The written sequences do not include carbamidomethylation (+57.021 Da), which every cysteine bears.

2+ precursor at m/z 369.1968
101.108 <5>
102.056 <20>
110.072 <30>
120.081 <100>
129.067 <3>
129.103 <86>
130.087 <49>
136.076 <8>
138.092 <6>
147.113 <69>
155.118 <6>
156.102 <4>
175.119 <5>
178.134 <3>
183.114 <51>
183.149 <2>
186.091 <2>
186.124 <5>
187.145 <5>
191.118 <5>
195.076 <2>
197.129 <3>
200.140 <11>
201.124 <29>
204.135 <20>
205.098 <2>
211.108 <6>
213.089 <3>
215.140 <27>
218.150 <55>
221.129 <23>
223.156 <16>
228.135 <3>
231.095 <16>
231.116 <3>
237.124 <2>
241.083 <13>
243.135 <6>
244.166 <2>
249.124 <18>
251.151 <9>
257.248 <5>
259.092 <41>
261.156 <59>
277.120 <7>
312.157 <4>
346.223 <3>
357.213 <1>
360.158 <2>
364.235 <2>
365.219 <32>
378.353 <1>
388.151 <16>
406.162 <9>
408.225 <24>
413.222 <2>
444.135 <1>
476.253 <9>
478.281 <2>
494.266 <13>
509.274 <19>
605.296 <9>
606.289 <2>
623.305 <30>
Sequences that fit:
1. EVTFGGK | 0.98
Molecular formula: C33H52N8O11 | Calculated mass: 736.3756 Da | Share of listed intensity explained: 48% | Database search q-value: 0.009 | Source protein: Leucine-rich repeat domain-containing protein (HMPREF9195_01438, A0AA87NLN1) | Observed mass: 736.379 Da | Order not shown by the fragments: E1-V2
Marked peaks:
imm. K	101.108
a1	102.056
imm. F	120.081
y1-H2O	129.103
y1-NH3	130.087
y1	147.113
y2-H2O	186.124
a2	201.124
y2	204.135
b2-H2O	211.108
y3	261.156
b3-H2O	312.157
y4	408.225
y5	509.274

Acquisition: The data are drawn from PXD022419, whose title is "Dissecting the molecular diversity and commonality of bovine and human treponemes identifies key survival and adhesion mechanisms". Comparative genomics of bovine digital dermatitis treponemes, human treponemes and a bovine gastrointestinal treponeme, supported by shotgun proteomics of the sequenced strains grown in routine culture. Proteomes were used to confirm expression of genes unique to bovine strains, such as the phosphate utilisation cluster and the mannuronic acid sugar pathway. The sample: material: cell pellet. Enzyme: trypsin. Mass spectrometer used: Q Exactive.